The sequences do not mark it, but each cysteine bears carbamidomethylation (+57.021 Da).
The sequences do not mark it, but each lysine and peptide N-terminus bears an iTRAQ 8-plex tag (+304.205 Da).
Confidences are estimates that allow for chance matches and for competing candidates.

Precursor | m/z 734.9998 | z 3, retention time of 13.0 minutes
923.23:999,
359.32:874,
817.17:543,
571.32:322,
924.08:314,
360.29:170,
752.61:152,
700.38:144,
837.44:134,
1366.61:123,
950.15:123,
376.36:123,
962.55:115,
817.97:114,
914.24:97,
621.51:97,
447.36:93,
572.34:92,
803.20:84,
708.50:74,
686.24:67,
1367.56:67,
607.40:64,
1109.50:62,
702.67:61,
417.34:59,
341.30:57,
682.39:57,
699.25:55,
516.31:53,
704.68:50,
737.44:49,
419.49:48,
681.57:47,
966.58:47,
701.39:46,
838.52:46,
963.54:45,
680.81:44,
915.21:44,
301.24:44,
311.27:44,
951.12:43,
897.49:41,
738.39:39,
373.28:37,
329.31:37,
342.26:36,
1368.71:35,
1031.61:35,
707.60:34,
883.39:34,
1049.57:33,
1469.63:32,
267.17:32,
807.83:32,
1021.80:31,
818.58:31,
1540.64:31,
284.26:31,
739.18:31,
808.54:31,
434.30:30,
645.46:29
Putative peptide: AACEPESSTEHEPDPSR, probability 0.99
Chemical formula: C82[13C]7H139N26[15N]O36S | Calculated monoisotopic mass: 2201.9802 Da | Precursor mass error: -1.2 ppm | Matched intensity: 68% | Backbone bonds with an ion: 10 of 16 | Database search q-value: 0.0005 | Order not fixed by the main ion series: E4-E6, S8-T9, P13-D14, P15-R17
What each peak is: 923.23 [b14++] | 359.32 [y3] | 817.17 [b12++] | 571.32 [y5] | 360.29 [y3 isotope] | 752.61 [b11++] | 700.38 [y6] | 837.44 [y7] | 1366.61 [b10] | 376.36 [b1] | 962.55 [b6] | 914.24 [b14-H2O++ or y16++] | 621.51 [y11++] | 447.36 [b2] | 572.34 [y5 isotope] | 1367.56 [b10 isotope] | 607.40 [b3] | 341.30 [y3-H2O] | 682.39 [y6-H2O] | 966.58 [y8] | 701.39 [y6 isotope] | 838.52 [y7 isotope] | 963.54 [b6 isotope] | 1031.61 [b7-H2O] | 1049.57 [b7]

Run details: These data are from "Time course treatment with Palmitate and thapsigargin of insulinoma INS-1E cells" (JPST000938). The sample was obtained from Rattus rattus. Recorded for this sample: material: INS-1E insulinoma cells; strain: INS-1E. Protein digestion was performed with trypsin. These are CID spectra acquired on LTQ Orbitrap Velos. Fragment tolerance: 0.5 m/z.